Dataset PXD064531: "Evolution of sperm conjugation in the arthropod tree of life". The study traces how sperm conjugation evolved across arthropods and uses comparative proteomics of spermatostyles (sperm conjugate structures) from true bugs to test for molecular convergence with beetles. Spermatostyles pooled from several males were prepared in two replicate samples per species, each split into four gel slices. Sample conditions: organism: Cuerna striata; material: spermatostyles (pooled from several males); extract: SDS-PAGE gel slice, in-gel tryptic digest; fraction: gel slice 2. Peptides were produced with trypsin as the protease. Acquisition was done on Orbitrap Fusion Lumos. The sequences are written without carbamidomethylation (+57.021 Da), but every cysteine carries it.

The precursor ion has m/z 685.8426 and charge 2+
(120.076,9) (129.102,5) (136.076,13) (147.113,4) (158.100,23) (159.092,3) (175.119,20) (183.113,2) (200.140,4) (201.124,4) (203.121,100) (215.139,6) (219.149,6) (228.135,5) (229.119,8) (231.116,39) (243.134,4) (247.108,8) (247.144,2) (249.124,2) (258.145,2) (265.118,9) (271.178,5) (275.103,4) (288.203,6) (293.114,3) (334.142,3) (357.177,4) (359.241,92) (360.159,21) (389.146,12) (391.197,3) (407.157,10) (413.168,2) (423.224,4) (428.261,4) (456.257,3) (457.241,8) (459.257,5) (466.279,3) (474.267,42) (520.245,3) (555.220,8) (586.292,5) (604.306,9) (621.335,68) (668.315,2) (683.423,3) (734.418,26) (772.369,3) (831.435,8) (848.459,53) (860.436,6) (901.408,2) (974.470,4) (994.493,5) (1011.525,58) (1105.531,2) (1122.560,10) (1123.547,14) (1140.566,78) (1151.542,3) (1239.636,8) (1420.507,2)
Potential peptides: {"MVEYNIFN[Deamidated]AIR": 0.99}
Modified residues: deamidation on N8
Molecular formula: C62H95N15O18S
Calculated mass: 1369.6700 Da
Mass error: +0.5 ppm
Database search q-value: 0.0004
Peak assignments:
  136.076 Y immonium
  175.119 y1
  200.140 internal-NI-CO
  201.124 internal-VE-CO
  203.121 a2
  228.135 internal-NI
  229.119 internal-VE
  231.116 b2
  265.118 internal-EY-CO
  271.178 y2-NH3
  275.103 internal-EY-H2O
  288.203 y2
  293.114 internal-EY
  334.142 internal-FN[Deamidated]A
  359.241 y3
  360.159 b3
  389.146 internal-EYN-H2O
  391.197 internal-YNI
  407.157 internal-EYN
  456.257 y4-H2O
  457.241 y4-NH3
  474.267 y4
  604.306 y5-NH3
  621.335 y5
  734.418 y6
  831.435 y7-NH3
  848.459 y7
  994.493 y8-NH3
  1011.525 y8
  1122.560 y9-H2O
  1123.547 y9-NH3
  1140.566 y9
  1239.636 y10